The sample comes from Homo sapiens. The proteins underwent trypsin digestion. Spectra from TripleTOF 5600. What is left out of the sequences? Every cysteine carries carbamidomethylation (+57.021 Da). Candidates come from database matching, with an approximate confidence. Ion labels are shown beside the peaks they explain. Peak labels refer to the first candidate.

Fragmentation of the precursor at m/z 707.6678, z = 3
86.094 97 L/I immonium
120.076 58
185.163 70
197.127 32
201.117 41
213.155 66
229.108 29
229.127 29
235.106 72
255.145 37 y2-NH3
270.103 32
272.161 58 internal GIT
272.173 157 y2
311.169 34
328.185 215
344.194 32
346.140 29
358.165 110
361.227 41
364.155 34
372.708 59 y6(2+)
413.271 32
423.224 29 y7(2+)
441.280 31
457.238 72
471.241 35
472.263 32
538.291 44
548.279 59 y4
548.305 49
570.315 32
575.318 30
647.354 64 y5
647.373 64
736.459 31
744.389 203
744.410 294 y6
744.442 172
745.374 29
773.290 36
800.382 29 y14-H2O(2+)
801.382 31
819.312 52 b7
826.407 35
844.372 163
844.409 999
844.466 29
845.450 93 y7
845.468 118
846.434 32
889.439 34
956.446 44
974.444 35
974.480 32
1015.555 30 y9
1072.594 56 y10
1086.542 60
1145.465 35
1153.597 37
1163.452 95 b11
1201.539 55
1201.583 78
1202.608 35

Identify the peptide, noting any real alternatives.
- TGQGCEWTEGGITPVFEPR: 0.99

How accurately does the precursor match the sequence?
m/z calculated: 707.6617. Resulting error: +8.6 ppm.

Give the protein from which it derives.
Sedoheptulokinase (SHPK, Q9UHJ6), residues 101 to 119.